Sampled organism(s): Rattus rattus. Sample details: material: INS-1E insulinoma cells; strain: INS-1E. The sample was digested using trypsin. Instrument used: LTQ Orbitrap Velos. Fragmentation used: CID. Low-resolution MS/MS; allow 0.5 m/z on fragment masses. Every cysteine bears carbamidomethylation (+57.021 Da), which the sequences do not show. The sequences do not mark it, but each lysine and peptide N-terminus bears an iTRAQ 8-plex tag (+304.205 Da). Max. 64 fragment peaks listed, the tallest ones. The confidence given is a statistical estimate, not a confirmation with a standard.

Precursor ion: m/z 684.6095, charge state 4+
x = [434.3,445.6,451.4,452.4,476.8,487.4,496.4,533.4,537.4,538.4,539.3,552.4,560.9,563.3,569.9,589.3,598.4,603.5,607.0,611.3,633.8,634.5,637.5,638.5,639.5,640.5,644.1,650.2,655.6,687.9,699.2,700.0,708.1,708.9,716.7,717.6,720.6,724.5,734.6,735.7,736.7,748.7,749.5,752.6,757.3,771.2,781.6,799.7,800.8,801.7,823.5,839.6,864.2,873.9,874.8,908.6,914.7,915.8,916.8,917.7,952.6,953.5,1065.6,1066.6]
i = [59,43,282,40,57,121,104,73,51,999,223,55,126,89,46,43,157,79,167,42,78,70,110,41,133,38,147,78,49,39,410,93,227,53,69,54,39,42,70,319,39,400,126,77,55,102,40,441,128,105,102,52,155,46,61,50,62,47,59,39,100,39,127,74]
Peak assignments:
y1 +K: 451.4
y2 +T: 552.4
y3 +S: 639.5
y4 +L: 752.6
y6 +TV: 952.6
y11++: 735.7
y12++ +A: 771.2
y13++ +G: 799.7
y14++ +E: 864.2
y15++ +T: 914.7
b5: 720.6
b7 +ST: 908.6
b10++ +TEG: 598.4
y1 isotope: 452.4
y3 isotope: 640.5
y6 isotope: 953.5
Best hit: AASADSTTEGAPTDGFTVLSTK
ID confidence: 0.99
Monoisotopic mass: 2734.4122 Da
Precursor mass error: -1.2 ppm
Explained intensity: 28%
Bond coverage: 11 of 21
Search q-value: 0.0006
Protein: Core histone macro-H2A.1 (Macroh2a1, Q02874)
Position in protein: 167-188
Order not shown by the fragments: A1-D5, S6-T7, P12-F16, T17-V18